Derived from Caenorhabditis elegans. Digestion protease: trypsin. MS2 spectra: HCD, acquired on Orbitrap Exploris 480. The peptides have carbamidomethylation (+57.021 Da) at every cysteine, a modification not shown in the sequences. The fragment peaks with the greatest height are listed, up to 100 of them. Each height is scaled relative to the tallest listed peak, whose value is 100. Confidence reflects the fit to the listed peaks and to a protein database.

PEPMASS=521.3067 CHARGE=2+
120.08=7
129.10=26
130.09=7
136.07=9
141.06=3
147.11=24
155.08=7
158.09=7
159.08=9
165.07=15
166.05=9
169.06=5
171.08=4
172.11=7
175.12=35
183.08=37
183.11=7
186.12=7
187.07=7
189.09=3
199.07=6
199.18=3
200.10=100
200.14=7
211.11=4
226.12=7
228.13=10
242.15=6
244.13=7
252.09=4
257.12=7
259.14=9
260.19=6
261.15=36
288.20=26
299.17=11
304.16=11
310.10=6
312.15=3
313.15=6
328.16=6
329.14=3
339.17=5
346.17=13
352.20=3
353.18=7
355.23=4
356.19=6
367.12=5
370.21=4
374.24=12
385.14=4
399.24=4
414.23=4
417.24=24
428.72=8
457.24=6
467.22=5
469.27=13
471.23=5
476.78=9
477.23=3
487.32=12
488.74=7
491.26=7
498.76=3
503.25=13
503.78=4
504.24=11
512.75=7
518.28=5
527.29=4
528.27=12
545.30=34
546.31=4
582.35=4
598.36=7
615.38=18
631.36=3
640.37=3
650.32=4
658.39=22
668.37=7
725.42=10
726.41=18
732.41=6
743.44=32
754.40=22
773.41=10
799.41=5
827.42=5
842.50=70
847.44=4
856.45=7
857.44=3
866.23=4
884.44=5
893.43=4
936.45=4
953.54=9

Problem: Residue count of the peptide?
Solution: A total of 9 residues.

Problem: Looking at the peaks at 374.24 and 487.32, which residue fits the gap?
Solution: Observed 113.08, residue mass 113.08, matched to leucine or isoleucine (L/I).

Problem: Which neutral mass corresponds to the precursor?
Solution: The value is 1040.599 Da, the product of (m/z − 1.00728) and 2.

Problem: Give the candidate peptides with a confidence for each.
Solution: AQVQQLINK - very strong, 99%

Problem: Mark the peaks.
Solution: 129.10 is y1-H2O, 130.09 is y1-NH3, 147.11 is y1, 172.11 is a2, 183.08 is b2-NH3, 200.10 is b2, 244.13 is y2-NH3, 261.15 is y2, 299.17 is b3, 356.19 is int. QVQ, 370.21 is int. QQL, 374.24 is y3, 469.27 is int. VQQL, 487.32 is y4, 615.38 is y5, 640.37 is a6, 668.37 is b6, 726.41 is y6-NH3, 743.44 is y6, 842.50 is y7, 953.54 is y8-NH3